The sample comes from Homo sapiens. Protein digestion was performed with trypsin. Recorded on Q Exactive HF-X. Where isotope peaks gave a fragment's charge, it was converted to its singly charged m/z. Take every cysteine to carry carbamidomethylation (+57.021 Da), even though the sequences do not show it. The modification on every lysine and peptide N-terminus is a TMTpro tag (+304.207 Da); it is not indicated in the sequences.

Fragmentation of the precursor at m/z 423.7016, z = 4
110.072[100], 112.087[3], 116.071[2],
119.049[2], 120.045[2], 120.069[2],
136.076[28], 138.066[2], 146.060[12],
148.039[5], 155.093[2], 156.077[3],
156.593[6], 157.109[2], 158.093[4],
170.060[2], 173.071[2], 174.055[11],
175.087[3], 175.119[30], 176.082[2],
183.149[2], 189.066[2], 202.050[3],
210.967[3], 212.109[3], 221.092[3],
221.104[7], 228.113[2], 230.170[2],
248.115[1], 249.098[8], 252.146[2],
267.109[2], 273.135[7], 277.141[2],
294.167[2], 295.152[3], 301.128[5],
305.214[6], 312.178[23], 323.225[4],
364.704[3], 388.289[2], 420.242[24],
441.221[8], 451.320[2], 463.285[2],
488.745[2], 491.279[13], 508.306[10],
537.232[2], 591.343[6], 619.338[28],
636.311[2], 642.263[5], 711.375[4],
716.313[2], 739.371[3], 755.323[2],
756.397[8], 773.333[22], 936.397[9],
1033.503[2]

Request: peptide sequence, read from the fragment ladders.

A precursor at m/z 423.7016 with charge 4+ means a neutral mass of 1690.777 Da.

From the C-terminus, the y series, with water plus one proton (19.018) as its origin:
y1 175.119: +156.101 = R
y2 312.178: +137.059 = H
y3 441.221: +129.043 = E
y5 716.313: +275.092 = maybe M(+15.99) + Q; order not shown
y6 773.333: +57.020 = G
y7 936.397: +163.064 = Y
From the final y ion to the whole peptide (MH+): 755.39 = unidentified residues

With a proton (1.007) as the starting point, the b ladder from the N-terminus reads:
b1 420.242: +419.235 = D with the terminal +304.21
b2 491.279: +71.037 = A
b3 619.338: +128.059 = Q
b4 756.397: +137.059 = H
b 1033.503: +277.106 = maybe N + Y; order not shown

b 1033.503 plus y 716.313 differs from the neutral mass plus two protons by 57.02 = G
b 1033.503 plus y 441.221 differs from the neutral mass plus two protons by 218.07 = maybe A + M(+15.99), or M + S; order not shown

Reading, N- to C-terminus: DAQHYGG<gap 218.07>EHR (unresolved stretches are given as masses).

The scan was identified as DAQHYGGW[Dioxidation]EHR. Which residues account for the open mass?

- W[Dioxidation]: calculated 218.069, observed 218.07
The whole peptide comes to 1690.777 Da, against 1690.777 measured.

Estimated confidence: strong, 90%
Marked peaks: 110.072: immonium H; 112.087: immonium R-NH3; 136.076: immonium Y; 156.593: y2++; 157.109: y1-H2O; 158.093: y1-NH3; 175.119: y1; 212.109: y3-H2O++; 221.092: int. YG; 249.098: int. EH-H2O; 267.109: int. EH; 273.135: int. HY-CO; 294.167: y2-H2O; 295.152: y2-NH3; 301.128: int. HY; 305.214: intact tag; 312.178: y2; 420.242: b1; 441.221: y3; 463.285: a2; 488.745: b6++; 491.279: b2; 537.232: y8++; 591.343: a3; 619.338: b3; 642.263: y4-NH3; 716.313: y5; 739.371: b4-NH3; 755.323: y6-H2O; 756.397: b4; 773.333: y6; 936.397: y7; 1033.503: b7